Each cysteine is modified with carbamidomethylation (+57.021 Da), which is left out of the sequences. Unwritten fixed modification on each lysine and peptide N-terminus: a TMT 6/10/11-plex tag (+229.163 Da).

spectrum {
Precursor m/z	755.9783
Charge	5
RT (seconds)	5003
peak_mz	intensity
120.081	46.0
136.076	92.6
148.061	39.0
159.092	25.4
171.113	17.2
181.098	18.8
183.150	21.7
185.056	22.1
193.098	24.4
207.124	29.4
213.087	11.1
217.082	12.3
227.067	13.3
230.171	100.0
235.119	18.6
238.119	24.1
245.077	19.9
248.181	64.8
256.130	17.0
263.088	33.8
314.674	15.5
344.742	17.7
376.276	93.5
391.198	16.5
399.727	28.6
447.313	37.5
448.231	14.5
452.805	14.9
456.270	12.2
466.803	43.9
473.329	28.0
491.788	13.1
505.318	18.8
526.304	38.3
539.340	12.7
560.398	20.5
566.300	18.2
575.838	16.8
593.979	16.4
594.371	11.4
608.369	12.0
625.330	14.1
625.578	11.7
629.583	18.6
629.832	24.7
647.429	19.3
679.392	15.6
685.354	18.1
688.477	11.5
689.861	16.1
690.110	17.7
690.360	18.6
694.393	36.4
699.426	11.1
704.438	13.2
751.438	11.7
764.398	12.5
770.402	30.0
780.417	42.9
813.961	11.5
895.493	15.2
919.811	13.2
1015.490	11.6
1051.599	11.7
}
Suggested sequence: TKPFPWGDGN(+0.98)HTLFHNPHVNPLPTGYEDE
Reliability: 0.70
Competing matches: TKPFPWGDGNHTLFHNPHVNPLPTGYEDE at M+1 (0.05); TKPFPWGDGNHTLFHN(+0.98)PHVNPLPTGYEDE (0.05); TKPFPWGDGNHTLFHNPHVN(+0.98)PLPTGYEDE (0.05)
Source protein: Cytochrome c oxidase subunit 6A1, mitochondrial (Cox6a1, P43024); Protein positions: 83-111; Species: Mus musculus; Neutral mass: 3774.855 Da
Interpreted peaks (first sequence):
y1: 148.061
y2: 263.088
b2: 688.477
b2++: 344.742
b4++: 466.803
b6++: 608.369
b8++: 694.393
b10++: 780.417
b11+++: 566.300
b16+++: 770.402
y2-H2O: 245.077
internal-PTG-H2O: 238.119
internal-PTG: 256.130
internal-NPHV: 448.231
Imm-F: 120.081
Imm-Y: 136.076
Imm-W: 159.092
intact tag: 230.171

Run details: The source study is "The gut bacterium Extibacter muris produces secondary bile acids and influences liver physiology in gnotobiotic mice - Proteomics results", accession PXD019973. The sample originates from Mus musculus. Conditions of this sample: material: liver. Digestion was done with trypsin. The spectra were recorded on Q Exactive HF.